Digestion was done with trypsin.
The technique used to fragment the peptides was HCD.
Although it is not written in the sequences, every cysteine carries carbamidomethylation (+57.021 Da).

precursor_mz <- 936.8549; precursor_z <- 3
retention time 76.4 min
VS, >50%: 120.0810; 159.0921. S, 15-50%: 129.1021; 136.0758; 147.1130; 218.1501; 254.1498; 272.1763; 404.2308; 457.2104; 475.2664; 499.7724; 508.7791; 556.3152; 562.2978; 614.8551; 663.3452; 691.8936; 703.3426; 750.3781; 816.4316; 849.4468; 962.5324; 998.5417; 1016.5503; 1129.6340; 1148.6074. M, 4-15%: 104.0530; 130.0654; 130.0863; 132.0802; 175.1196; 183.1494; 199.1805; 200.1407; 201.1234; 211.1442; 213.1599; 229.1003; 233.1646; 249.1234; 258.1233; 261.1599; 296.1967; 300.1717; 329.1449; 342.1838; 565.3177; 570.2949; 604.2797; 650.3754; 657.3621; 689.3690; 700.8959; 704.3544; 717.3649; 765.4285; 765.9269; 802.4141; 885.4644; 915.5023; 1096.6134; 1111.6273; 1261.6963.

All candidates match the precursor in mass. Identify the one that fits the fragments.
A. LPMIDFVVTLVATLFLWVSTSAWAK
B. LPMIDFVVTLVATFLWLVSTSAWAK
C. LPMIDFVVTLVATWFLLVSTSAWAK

(B)
b and y ions matched in the spectrum: 17 for A, 19 for B and 17 for C.

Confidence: secure
Labelled peaks:
mz,ion
104.05,imm(M)
120.08,imm(F)
129.10,y1-H2O
130.09,y1-NH3
147.11,y1
159.09,imm(W)
183.15,a2
200.14,y2-H2O
201.12,y2-NH3
211.14,b2
213.16,internal LV
218.15,y2
229.10,internal PM
233.16,internal FL-CO
249.12,internal TF
258.12,internal AW
261.16,internal FL
272.18,internal LW-CO
300.17,internal LW
342.18,b3
404.23,y3
457.21,internal PMID
475.27,y4
562.30,y5
570.29,b5
604.28,internal PMIDF
663.35,y6
689.37,a6
717.36,b6
750.38,y7
816.43,b7
849.45,y8
915.50,b8
962.53,y9
998.54,b9-H2O
1016.55,b9
1111.63,b10-H2O
1129.63,b10
1148.61,y10
1261.70,y11